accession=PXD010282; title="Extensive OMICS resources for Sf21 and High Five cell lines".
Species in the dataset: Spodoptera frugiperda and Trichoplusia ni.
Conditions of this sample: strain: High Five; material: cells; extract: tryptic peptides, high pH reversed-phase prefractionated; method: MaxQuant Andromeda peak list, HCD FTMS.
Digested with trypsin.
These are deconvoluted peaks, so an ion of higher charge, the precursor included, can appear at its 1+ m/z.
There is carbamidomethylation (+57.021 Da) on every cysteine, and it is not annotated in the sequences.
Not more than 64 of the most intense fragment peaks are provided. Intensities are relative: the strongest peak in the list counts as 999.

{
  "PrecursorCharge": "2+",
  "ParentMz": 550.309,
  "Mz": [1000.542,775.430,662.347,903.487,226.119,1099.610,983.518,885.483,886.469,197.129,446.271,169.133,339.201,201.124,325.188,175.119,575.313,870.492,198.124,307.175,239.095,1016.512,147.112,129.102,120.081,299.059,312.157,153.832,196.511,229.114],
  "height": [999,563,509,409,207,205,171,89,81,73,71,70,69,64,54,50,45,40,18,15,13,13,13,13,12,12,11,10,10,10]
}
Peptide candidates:
* VPQISESAIR - 99%
Calculated monoisotopic mass: 1098.6033 Da; Cleavages seen: 7 of 9; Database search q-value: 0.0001; Precursor neutral mass: 1098.603 Da; Residues whose order the peaks leave open: S7-I9
Annotation:
ion	m/z
y1+	175.119
y4+	446.271
y5+	575.313
y6+	662.347
y7+	775.430
y8+	903.487
y9+	1000.542
b2+	197.129
b3+	325.188
y8-H2O+	885.483
y8-NH3+	886.469
y9-NH3+	983.518
b3-H2O+	307.175
a2+	169.133
precursor+	1099.610
internal PQ-CO	198.124
internal IS	201.124
internal PQ	226.119
internal PQI	339.201